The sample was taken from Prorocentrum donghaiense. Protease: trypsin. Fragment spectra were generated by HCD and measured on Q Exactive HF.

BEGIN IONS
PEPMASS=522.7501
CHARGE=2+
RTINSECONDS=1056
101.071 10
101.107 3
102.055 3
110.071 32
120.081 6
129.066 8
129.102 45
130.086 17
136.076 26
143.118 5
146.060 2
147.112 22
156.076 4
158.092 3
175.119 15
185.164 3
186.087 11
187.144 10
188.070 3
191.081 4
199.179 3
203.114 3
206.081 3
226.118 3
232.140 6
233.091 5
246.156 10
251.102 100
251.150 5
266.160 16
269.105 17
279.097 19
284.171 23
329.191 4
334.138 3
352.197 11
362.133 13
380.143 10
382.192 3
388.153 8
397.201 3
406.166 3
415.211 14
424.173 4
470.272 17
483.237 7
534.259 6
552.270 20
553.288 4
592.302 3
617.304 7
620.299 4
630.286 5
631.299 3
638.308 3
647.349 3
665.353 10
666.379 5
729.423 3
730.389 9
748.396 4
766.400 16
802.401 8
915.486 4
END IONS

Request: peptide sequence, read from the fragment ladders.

The precursor sits at m/z 522.7501 with charge 2+, so the neutral mass is 1043.486 Da.

y-ion ladder, read starting at the C-terminus, from H2O plus a proton (19.018):
y1 147.112: +128.094 = K
y2 284.171: +137.059 = H
y3 415.211: +131.040 = M
y4 552.270: +137.059 = H
y5 665.353: +113.083 = L/I
y6 766.400: +101.047 = T
The last y ion falls 278.09 short of MH+, which corresponds to tentatively D + Y, or F + M, or M + M(+15.99), order unknown

The b series goes from the N-terminus, and its starting value is a proton (1.007):
b2 279.097: +278.090 = tentatively D + Y, or F + M, or M + M(+15.99), order unknown
b3 380.143: +101.046 = T
b5 630.286: +250.143 = tentatively H + L/I, order unknown
What is left from the last b ion to MH+ less water: 396.20 = an unread stretch

So far the sequence reads [278.090 Da]TLHMHK, with masses in place of the unread parts. L stands for leucine or isoleucine, which have the same mass.

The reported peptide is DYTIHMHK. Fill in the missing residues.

DY accounts for the 278.090 gap (calc. 278.090).
Whole peptide: calculated 1043.486 Da, measured 1043.486.

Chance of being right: 99%
Peaks accounted for: 147.11: y1, 284.17: y2, 415.21: y3, 552.27: y4, 665.35: y5, 766.40: y6, 279.10: b2, 380.14: b3, 630.29: b5, 129.10: y1-H2O, 130.09: y1-NH3, 266.16: y2-H2O, 397.20: y3-H2O, 534.26: y4-H2O, 748.40: y6-H2O, 362.13: b3-H2O, 251.10: a2, 251.15: internal-IH, 269.11: internal-HM, 352.20: internal-TIH, 382.19: internal-IHM, 406.17: internal-HMH, 483.24: internal-TIHM, 101.11: imm K, 110.07: imm H, 136.08: imm Y